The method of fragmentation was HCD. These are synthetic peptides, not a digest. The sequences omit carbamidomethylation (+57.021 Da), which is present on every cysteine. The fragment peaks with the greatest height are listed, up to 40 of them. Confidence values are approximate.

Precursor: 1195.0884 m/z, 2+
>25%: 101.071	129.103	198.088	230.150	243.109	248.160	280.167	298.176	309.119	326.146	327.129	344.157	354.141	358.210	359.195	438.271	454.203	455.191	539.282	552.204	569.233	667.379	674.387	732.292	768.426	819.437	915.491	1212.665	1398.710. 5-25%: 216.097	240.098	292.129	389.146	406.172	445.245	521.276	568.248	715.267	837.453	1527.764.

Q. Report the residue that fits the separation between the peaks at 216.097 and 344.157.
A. Peak-to-peak difference 128.060; matches glutamine (Q), residue mass 128.059.

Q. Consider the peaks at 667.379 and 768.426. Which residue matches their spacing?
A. The match is threonine (T): gap 101.047, residue mass 101.048.

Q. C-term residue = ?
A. Lysine [K].

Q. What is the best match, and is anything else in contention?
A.
1. QSQQNYLEGEPSIFTKYQTK [99%]

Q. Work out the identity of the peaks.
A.
248.160	y2+
539.282	y4+
667.379	y5+
768.426	y6+
915.491	y7+
1212.665	y10+
1398.710	y12+
1527.764	y13+
216.097	b2+
344.157	b3+
129.103	y1-H2O+
230.150	y2-H2O+
358.210	y3-H2O+
359.195	y3-NH3+
521.276	y4-H2O+
198.088	b2-H2O+
326.146	b3-H2O+
327.129	b3-NH3+
454.203	b4-H2O+
455.191	b4-NH3+
568.248	b5-H2O+
569.233	b5-NH3+
732.292	b6-NH3+
101.071	a1+
243.109	internal QN
280.167	internal PSI-H2O
292.129	internal YQ
298.176	internal PSI
406.172	internal QNY
445.245	internal PSIF
674.387	internal PSIFTK

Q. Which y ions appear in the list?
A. y2, y4, y5, y6, y7, y10, y12 and y13.

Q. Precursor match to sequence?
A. Calculated m/z 1195.0872 implies an error of +1.0 ppm.